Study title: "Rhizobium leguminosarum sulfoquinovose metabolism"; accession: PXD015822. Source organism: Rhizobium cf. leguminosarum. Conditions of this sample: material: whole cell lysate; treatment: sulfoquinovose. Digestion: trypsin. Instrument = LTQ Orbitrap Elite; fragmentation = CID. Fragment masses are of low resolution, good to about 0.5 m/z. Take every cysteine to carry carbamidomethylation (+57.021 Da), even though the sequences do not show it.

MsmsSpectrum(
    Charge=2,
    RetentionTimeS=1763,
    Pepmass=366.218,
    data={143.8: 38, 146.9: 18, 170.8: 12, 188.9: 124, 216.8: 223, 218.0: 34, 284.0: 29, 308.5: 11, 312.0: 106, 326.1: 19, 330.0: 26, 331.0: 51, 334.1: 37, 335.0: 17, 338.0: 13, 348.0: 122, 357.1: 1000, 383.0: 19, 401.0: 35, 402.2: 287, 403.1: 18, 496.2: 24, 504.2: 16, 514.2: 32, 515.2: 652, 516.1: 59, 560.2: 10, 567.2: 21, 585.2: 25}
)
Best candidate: DTLALAK
Estimated confidence: 0.50
Could also be: DTLAIAK, probability 0.50
Observed mass: 730.421 Da
Ion assignments (first sequence): {"146.9": "y1", "188.9": "a2", "216.8": "b2", "218.0": "y2", "312.0": "b3-H2O", "330.0": "b3", "331.0": "y3", "357.1": "precursor-H2O^2+", "401.0": "b4", "402.2": "y4", "403.1": "y4 isotope", "496.2": "b5-H2O", "514.2": "b5", "515.2": "y5", "516.1": "y5 isotope", "567.2": "b6-H2O", "585.2": "b6"}